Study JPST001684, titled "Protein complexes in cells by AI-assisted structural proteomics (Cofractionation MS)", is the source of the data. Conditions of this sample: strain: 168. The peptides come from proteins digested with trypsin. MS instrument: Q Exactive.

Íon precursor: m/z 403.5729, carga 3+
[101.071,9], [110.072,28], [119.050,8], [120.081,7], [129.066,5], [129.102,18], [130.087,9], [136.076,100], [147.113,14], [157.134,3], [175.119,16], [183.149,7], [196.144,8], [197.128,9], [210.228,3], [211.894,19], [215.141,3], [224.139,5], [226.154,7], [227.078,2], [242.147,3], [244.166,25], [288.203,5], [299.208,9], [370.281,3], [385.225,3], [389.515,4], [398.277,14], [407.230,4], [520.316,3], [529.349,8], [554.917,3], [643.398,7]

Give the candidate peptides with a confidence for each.
KAVVYQIYPK - near certain

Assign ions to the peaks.
136.076 (Imm-Y), 244.166 (y2), 129.102 (y1-H2O), 398.277 (b4), 147.113 (y1), 130.087 (y1-NH3), 101.071 (Imm-Q), 299.208 (b3), 226.154 (y2-H2O), 407.230 (y3), 370.281 (a4), 520.316 (y4)